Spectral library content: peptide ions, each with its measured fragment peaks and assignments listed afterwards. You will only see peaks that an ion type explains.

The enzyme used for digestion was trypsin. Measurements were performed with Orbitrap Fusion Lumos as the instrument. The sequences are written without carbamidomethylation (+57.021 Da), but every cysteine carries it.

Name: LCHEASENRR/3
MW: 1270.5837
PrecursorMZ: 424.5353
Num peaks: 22
133.0425 5 C(cam) immonium
175.1189 19 y1
217.0815 9 internal-SE
239.1131 6 internal-HE-CO
246.1269 3 a2
249.0979 4 internal-HE-H2O
267.1085 10 internal-HE
274.1215 3 b2
298.0967 12 internal-CH
338.1447 3 internal-HEA
427.1394 5 internal-CHE
445.2612 18 y3
490.7354 3 y8-H2O^2
557.2821 4 y4-NH3
644.3090 6 y5-NH3
715.3462 13 y6-NH3
732.3741 31 y6
861.4106 53 y7
981.4514 16 y8-NH3
998.4749 100 y8
1141.4797 31 y9-NH3
1158.5015 56 y9
Match probability: 99%

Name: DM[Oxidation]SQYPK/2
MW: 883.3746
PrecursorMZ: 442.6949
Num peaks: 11
101.1073 2 K immonium
129.1021 20 y1-H2O
130.0862 8 y1-NH3
136.0757 11 Y immonium
147.1125 15 y1
199.0713 1 b2-CH4SO
226.1547 10 y2-H2O
244.1652 100 y2
263.0695 3 b2
407.2276 1 y3
622.3164 2 y5
Match probability: 95%

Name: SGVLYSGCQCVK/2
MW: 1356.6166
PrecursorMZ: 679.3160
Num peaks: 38
129.1022 3 y1-H2O
130.0862 2 y1-NH3
133.0430 2 C(cam) immonium
136.0757 16 Y immonium
145.0607 5 b2
147.1129 5 y1
185.1649 3 internal-VL-CO
213.1600 2 internal-VL
216.1346 7 a3
218.0595 2 internal-GC
223.1076 4 internal-YS-CO
226.1192 2 b3-H2O
244.1293 64 b3
246.1812 3 y2
249.1598 13 internal-LY-CO
251.1029 4 internal-YS
260.1060 2 internal-CV
277.1548 4 internal-LY
289.0965 6 internal-CQ
305.0921 4 internal-SGC
329.2184 4 a4
346.1185 3 internal-GCQ
357.2136 9 b4
406.2117 17 y3
433.1505 7 internal-SGCQ
449.1277 2 internal-CQC
506.1505 3 internal-GCQC
516.2605 3 y4-H2O
517.2460 8 y4-NH3
534.2717 7 y4
694.3014 10 y5
751.3230 35 y6
820.3435 2 y7-H2O
821.3317 4 y7-NH3
838.3544 100 y7
983.4073 6 y8-H2O
1001.4131 95 y8
1114.5004 32 y9
Match probability: 99%

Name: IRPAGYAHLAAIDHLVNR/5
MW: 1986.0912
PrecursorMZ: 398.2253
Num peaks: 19
175.1179 14 y1
223.1557 11 internal-HL-CO
251.1503 21 internal-HL
253.1653 59 b2-NH3
256.1649 8 internal-LAA
270.1918 26 b2
289.1615 11 y2
319.6898 20 y5^2
388.2296 68 y3
420.2421 15 y11^3
433.7444 10 y7^2
495.3018 11 b5
501.3101 76 y4
504.7777 22 y9^2
621.3463 19 y5-NH3
638.3720 45 y5
753.3961 100 y6
866.4818 25 y7
1008.5570 27 y9
Match probability: 99%

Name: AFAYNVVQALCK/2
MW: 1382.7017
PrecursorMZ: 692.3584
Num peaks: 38
129.1021 4 y1-H2O
133.0430 5 C(cam) immonium
136.0756 22 Y immonium
147.1123 7 y1
191.1177 83 a2
200.1027 4 internal-QA
207.1126 17 internal-AY-CO
214.1188 9 internal-NV
219.1126 100 b2
228.1341 8 internal-VQ
235.1074 9 internal-AY
274.1221 5 internal-LC
278.1136 19 internal-YN
290.1500 41 b3
299.1716 16 internal-VQA
307.1436 58 y2
313.1871 12 internal-NVV
327.2035 4 internal-VVQ
345.1591 4 internal-ALC
349.1508 19 internal-AYN
377.1824 11 internal-YNV
398.2394 7 internal-VVQA
412.2552 5 internal-VQAL
420.2269 32 y3
448.2201 12 internal-AYNV
491.2654 47 y4
550.2335 10 b5-NH3
602.2974 31 y5-NH3
619.3228 39 y5
649.3036 5 b6-NH3
666.3243 6 b6
718.3916 89 y6
817.4594 35 y7
914.4765 7 y8-NH3
931.5005 63 y8
1077.5425 5 y9-NH3
1094.5664 42 y9
1165.6011 35 y10
Match probability: 99%